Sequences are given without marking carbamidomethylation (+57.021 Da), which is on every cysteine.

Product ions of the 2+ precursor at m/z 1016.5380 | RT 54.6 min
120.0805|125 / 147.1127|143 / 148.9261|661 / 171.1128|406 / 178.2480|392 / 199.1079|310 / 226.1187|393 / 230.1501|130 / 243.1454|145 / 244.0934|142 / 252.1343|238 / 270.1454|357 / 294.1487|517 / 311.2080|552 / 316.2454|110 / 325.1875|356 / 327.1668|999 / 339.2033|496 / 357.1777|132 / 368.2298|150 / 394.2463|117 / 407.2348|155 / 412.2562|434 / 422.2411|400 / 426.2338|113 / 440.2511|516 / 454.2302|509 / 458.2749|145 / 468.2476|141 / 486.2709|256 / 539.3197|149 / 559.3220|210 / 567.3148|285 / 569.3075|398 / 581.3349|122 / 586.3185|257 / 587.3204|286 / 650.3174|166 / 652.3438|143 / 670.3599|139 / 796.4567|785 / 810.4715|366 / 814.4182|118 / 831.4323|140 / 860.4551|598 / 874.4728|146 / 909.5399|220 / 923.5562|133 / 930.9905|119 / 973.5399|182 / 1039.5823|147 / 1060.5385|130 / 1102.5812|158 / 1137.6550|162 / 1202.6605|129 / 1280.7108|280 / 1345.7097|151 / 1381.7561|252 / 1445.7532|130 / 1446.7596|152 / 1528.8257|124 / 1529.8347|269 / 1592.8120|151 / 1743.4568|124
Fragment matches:
- y1, 147.11
- y2, 294.15
- y3, 407.23
- y5, 650.32
- y7, 860.46
- y8, 973.54
- y9, 1102.58
- y12, 1445.75
- y13, 1592.81
- b2, 199.11
- b3, 270.15
- b4, 327.17
- b5, 440.25
- b6, 587.32
- b8, 831.43
- y2-CH4SO, 230.15
- y5-CH4SO, 586.32
- y7-CH4SO, 796.46
- y8-CH4SO, 909.54
- y10-CH4SO, 1137.66
- y11-CH4SO, 1280.71
- y12-CH4SO, 1381.76
- y13-CH4SO, 1528.83
- b3-H2O, 252.13
- b5-H2O, 422.24
- b6-H2O, 569.31
- b7-H2O, 670.36
- a2, 171.11
- a5, 412.26
- a6, 559.32
- PAG internal, 226.12
- PIN internal, 325.19
- PAGL internal, 339.20
- INE internal, 357.18
- PINE internal, 454.23
- PAGLF internal, 486.27
- PINEI internal, 567.31
- imm. F, 120.08
- y12 isotope, 1446.76
Proposed peptide: TPAGLFTE[Methyl]VELPINEIM[Oxidation]K
Confidence: good
Modifications: methylation on E8 and oxidation on M17
Elemental formula: C92H150N20O29S
Explained intensity: 71%
Cleavages seen: 13 of 17
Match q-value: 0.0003
Neutral mass: 2031.061 Da
Residues whose order the peaks leave open: T1-P2, T7-E8, P12-I13, N14-E15

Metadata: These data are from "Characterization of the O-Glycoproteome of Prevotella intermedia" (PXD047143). Sampled organism(s): Prevotella intermedia ATCC 25611 = DSM 20706. Sample details: strain: ATCC 25611. Digestion of the proteins employed trypsin. Acquisition was done on Orbitrap Fusion Lumos.